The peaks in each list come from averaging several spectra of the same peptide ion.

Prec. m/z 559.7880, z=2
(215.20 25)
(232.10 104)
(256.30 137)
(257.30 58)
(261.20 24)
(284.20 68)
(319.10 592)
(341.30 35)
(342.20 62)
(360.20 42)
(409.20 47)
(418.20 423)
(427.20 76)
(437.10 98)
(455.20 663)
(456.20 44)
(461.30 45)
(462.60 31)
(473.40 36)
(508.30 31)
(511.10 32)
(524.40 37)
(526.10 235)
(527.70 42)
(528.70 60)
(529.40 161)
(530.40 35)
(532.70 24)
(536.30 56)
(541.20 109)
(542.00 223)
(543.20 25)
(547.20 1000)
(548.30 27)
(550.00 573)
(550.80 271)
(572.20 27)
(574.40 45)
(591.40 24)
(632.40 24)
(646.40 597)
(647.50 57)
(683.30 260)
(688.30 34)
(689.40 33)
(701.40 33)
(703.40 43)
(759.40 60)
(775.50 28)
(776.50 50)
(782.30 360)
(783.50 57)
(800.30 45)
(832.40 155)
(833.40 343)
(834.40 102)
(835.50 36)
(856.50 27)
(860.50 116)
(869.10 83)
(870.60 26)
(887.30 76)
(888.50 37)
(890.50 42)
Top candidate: EETLVEVSGR
Assignment confidence: 0.99
Bonds covered: 7 of 9
Species: Schizosaccharomyces pombe
Fragment ions: y2 (232.10), y3 (319.10), b3 (360.20), y4 (418.20), b4-H2O (455.20), y5 (547.20), y5 M+1 (548.30), b5 (572.20), y6 (646.40), y6 M+1 (647.50), b6-H2O (683.30), b6 (701.40), y7 (759.40), b7-H2O (782.30), b7 (800.30), y8 (860.50), b8 (887.30)

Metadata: Source species: Schizosaccharomyces pombe. Fragmentation = CID. Fragment m/z values are accurate only to about 0.5.